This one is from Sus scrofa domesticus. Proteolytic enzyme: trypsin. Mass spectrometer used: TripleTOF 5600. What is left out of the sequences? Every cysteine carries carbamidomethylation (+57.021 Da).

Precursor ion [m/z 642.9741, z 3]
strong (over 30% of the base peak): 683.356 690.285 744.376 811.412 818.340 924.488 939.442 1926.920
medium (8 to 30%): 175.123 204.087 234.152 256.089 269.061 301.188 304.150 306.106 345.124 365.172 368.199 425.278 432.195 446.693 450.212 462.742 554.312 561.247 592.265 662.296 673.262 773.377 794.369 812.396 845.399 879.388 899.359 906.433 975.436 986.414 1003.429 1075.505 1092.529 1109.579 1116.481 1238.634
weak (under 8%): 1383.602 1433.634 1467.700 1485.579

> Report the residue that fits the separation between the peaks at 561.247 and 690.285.
Gap: 129.038 | Match: glutamate (E) | Residue mass: 129.043

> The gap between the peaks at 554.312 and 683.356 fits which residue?
Taking the difference yields 129.044, in agreement with glutamate (E), residue mass 129.043.

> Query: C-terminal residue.
The residue is arginine (R).

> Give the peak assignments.
y4 = 554.312, y5 = 683.356, y6 = 811.412, y7 = 924.488, y7(2+) = 462.742, y9 = 1109.579, y13(2+) = 812.396, b2 = 304.150, b3 = 432.195, b4 = 561.247, b5 = 690.285, b6 = 818.340, b8 = 1003.429, y6-NH3 = 794.369, y9-NH3 = 1092.529, b5-NH3 = 673.262, b8-NH3 = 986.414, a5 = 662.296, a8 = 975.436, p = 1926.920

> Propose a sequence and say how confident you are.
  RM(ox)QEEQGQLQEELHR (very high)

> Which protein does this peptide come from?
Coiled-coil domain-containing protein 136 isoform X3 (A0A480JSN0), residues 623 to 637; number of other genes with the same peptide: 10.